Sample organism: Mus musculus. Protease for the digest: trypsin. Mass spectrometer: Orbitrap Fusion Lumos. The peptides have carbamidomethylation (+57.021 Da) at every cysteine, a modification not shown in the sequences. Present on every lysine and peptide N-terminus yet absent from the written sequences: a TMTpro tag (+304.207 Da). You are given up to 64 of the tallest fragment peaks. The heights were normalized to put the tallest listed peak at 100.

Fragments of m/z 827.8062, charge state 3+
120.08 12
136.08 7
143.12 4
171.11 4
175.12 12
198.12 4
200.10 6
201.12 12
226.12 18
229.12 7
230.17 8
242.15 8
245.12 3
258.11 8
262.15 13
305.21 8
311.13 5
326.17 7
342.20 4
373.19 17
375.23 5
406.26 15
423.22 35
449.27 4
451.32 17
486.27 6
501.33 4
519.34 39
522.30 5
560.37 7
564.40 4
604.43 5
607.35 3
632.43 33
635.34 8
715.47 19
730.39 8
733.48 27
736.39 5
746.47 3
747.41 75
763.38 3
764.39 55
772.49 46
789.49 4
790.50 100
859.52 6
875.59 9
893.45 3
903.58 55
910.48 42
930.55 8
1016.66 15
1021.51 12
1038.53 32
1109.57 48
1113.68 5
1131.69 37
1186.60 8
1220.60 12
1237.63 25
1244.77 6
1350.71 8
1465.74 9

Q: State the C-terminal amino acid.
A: It is arginine (R).

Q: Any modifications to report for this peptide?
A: No.

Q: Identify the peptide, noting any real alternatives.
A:
* TLLTGLLDLQAQYPQFISR | 99%

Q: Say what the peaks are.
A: 120.08 imm(F), 136.08 imm(Y), 143.12 GL-CO internal, 171.11 GL internal, 175.12 y1, 198.12 PQ-CO internal, 200.10 QA internal, 201.12 IS internal, 226.12 PQ internal, 229.12 LD internal, 242.15 LQ internal, 245.12 y2-NH3, 262.15 y2, 305.21 tag ion, 342.20 LLD internal, 373.19 PQF internal, 375.23 y3, 406.26 b1, 486.27 PQFI internal, 501.33 b2-H2O, 519.34 b2, 522.30 y4, 604.43 a3, 632.43 b3, 715.47 b4-H2O, 730.39 y6-NH3, 733.48 b4, 747.41 y6, 772.49 b5-H2O, 790.50 b5, 875.59 a6, 893.45 y7-NH3, 903.58 b6, 910.48 y7, 1016.66 b7, 1021.51 y8-NH3, 1038.53 y8, 1109.57 y9, 1113.68 b8-H2O, 1131.69 b8, 1220.60 y10-NH3, 1237.63 y10, 1244.77 b9, 1350.71 y11, 1465.74 y12